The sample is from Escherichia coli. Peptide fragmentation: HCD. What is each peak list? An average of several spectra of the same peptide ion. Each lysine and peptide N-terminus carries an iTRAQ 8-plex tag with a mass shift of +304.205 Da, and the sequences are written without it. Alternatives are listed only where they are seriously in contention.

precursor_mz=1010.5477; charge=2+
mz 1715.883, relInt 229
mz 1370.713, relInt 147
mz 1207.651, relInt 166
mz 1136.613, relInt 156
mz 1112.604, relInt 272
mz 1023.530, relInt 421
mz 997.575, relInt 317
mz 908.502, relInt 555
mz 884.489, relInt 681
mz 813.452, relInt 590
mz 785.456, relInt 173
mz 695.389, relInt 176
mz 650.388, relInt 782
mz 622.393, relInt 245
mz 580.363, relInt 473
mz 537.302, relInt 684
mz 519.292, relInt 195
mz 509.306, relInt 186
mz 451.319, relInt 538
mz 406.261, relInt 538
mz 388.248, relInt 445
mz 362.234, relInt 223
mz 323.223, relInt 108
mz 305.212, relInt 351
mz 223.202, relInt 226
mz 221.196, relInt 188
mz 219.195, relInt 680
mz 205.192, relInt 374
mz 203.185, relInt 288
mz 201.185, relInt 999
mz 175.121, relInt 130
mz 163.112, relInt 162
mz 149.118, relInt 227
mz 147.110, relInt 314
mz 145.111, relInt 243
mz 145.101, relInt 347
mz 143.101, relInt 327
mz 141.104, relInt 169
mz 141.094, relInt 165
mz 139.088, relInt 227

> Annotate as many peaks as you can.
451.319 is y1 +K | 580.363 is y2 +E | 695.389 is y3 +D | 908.502 is y6 +GGV | 1023.530 is y7 +N(+0.98) | 1136.613 is y8 +I | 1207.651 is y9 +A | 1370.713 is y10 +Y | 406.261 is b1 +T | 537.302 is b2 +M | 650.388 is b3 +L | 813.452 is b4 +Y | 884.489 is b5 +A | 997.575 is b6 +I | 1112.604 is b7 +N(+0.98) | 519.292 is b2-H2O | 509.306 is a2 | 622.393 is a3 | 785.456 is a4 | 305.212 is intact tag

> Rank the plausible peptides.
1. TMLYAIN(+0.98)GGVDEK (0.99)